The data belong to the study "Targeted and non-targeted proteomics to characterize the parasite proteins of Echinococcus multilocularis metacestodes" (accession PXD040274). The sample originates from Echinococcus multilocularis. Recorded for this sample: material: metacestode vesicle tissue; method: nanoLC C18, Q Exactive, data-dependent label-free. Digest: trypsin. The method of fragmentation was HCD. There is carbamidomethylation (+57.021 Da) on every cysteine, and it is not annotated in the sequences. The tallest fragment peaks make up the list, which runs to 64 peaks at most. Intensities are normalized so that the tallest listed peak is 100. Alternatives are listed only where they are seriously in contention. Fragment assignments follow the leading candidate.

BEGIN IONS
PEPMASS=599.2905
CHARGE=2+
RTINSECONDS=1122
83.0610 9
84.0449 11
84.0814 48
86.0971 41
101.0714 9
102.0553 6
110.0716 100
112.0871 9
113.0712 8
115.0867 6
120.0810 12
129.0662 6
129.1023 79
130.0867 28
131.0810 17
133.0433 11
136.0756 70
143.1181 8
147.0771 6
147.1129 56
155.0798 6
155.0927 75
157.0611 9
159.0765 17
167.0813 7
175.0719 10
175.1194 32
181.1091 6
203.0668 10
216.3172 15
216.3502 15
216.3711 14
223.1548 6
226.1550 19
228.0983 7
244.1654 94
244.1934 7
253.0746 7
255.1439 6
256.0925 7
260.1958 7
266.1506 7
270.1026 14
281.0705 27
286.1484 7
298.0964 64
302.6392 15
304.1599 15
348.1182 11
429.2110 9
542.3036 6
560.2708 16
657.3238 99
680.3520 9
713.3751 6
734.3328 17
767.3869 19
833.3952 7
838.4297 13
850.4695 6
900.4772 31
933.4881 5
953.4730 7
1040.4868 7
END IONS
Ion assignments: 147.1129 = y1+ +K | 244.1654 = y2+ +P | 900.4772 = y8+ | 298.0964 = b2+ +HC | 129.1023 = y1-H2O+ | 130.0867 = y1-NH3+ | 226.1550 = y2-H2O+ | 270.1026 = a2+ | 266.1506 = internal-PPA | 429.2110 = internal-PPAY | 560.2708 = internal-PAYLD | 657.3238 = internal-PPAYLD | 84.0814 = Imm-K-NH3 | 86.0971 = Imm-L/I | 110.0716 = Imm-H | 133.0433 = Imm-C(cam) | 136.0756 = Imm-Y
Putative IDs: {"HCPPAYLDPK": "good, 90%"}
Modified residues: only the fixed ones | Molecular formula: C54H80N14O15S | Error: +1.3 ppm | Bond coverage: 3 of 9 | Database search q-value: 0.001 | Protein's organism: Echinococcus multilocularis | Measured neutral mass: 1196.566 Da | Order taken from the database: H1-C2, P3-D8